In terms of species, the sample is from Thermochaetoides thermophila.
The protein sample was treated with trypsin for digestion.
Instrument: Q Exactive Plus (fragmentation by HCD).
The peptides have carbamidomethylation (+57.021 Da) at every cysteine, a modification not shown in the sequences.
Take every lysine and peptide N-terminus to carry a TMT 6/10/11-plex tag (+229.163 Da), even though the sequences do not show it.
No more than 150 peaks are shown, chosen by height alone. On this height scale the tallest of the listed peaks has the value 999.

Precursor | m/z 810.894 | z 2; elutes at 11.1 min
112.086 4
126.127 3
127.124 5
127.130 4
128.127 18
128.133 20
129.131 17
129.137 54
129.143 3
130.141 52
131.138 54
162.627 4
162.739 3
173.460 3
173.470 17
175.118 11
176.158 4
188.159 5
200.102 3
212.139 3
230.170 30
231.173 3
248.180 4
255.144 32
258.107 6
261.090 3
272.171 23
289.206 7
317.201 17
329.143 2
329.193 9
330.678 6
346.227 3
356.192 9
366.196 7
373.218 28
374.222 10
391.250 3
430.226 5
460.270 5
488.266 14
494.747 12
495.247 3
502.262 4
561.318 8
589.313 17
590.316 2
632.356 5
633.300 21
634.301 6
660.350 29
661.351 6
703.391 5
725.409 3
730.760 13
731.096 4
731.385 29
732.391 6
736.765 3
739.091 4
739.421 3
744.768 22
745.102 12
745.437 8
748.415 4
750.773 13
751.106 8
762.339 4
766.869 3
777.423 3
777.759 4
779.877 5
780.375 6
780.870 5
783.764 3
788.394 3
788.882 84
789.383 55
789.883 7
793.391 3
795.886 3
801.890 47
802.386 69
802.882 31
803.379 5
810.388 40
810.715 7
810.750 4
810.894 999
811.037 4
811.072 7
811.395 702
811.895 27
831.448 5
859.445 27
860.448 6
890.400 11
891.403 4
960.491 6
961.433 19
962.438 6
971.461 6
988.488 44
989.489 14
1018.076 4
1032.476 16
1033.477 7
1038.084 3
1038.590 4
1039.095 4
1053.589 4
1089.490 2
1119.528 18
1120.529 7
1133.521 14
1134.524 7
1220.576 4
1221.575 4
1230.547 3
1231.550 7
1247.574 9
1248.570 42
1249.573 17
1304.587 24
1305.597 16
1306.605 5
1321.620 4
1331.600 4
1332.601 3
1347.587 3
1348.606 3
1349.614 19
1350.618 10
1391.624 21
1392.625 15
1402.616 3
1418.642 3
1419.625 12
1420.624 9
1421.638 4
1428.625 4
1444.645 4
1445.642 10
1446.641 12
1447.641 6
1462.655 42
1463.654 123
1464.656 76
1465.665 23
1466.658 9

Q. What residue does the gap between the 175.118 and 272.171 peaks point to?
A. A difference of 97.053 is observed; it matches proline (P), residue mass 97.053.

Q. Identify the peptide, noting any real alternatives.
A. {"SGNTAAQEMETPR": 0.99}

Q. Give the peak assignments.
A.
175.118: y1
272.171: y2
373.218: y3
502.262: y4
633.300: y5
762.339: y6
890.400: y7
961.433: y8
1032.476: y9
1133.521: y10
1247.574: y11
1304.587: y12
317.201: b1
488.266: b3
589.313: b4
660.350: b5
731.385: b6
859.445: b7
988.488: b8
1119.528: b9
1248.570: b10
1349.614: b11
255.144: y2-NH3
356.192: y3-NH3
971.461: b8-NH3
1231.550: b10-NH3
1331.600: b11-H2O
289.206: a1
346.227: a2
460.270: a3
561.318: a4
632.356: a5
703.391: a6
831.448: a7
960.491: a8
1220.576: a10
1321.620: a11
801.890: precursor-H2O++
802.386: precursor-NH3++
810.894: precursor++
200.102: internal AQ
258.107: internal QE
261.090: internal EM
329.143: internal AQE
112.086: immonium R-NH3
230.170: whole tag
126.127: reporter
127.124: reporter
127.130: reporter
128.127: reporter
128.133: reporter
129.131: reporter
129.137: reporter
129.143: reporter
130.141: reporter
131.138: reporter
231.173: whole tag iso1
374.222: y3 iso1
590.316: b4 iso1
634.301: y5 iso1
661.351: b5 iso1
732.391: b6 iso1
802.882: precursor-NH3++ iso1
803.379: precursor-NH3++ iso2
811.395: precursor++ iso1
811.895: precursor++ iso2
860.448: b7 iso1
891.403: y7 iso1
962.438: y8 iso1
989.489: b8 iso1
1033.477: y9 iso1
1120.529: b9 iso1
1134.524: y10 iso1
1221.575: a10 iso1
1249.573: b10 iso1
1305.597: y12 iso1
1306.605: y12 iso2
1332.601: b11-H2O iso1
1350.618: b11 iso1

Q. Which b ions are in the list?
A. b1, b3, b4, b5, b6, b7, b8, b9, b10 and b11.